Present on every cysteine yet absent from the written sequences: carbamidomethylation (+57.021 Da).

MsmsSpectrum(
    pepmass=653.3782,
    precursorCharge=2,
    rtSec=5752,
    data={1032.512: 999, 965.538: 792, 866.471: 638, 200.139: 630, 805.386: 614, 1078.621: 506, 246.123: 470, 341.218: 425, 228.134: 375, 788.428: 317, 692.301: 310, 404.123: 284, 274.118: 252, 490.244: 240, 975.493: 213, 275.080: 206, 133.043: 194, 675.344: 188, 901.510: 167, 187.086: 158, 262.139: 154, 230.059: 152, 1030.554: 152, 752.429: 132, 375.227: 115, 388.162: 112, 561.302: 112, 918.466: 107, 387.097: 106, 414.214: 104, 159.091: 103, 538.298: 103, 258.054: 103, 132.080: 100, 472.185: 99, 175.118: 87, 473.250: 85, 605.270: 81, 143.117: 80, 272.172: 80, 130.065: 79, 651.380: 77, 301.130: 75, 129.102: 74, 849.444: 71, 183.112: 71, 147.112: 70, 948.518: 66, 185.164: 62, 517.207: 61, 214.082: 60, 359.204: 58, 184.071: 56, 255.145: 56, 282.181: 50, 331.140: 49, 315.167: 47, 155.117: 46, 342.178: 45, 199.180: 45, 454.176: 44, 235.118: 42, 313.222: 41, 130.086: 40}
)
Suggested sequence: NLLVNTLYTVR [99%]
PTMs: none; Chemical formula: C59H100N16O17; Share of listed intensity explained: 35%; Bond coverage: 7 of 10; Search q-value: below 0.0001; Protein's organism: Homo sapiens
What each peak is:
y1+ 175.12
a2+ 200.14
b2+ 228.13
a3+ 313.22
int VNT 315.17
b3+ 341.22
y4+ 538.30
y5+ 651.38
y6+ 752.43
y7-NH3+ 849.44
y7+ 866.47
y8-NH3+ 948.52
y8+ 965.54
y9+ 1078.62
Looks chimeric with: SWGGILSDMSPR (2+), giving y2+ 272.17, b2+ 274.12, b3+ 331.14, y3+ 359.20, b4+ 388.16, y4+ 490.24, y5+ 605.27, y6+ 692.30, y7+ 805.39, y8+ 918.47, y9+ 975.49, y10+ 1032.51

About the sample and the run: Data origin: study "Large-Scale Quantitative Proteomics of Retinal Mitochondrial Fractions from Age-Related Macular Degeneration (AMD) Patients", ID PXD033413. Sample source (organism): Homo sapiens. Digest: trypsin. The instrument was Orbitrap Fusion Lumos.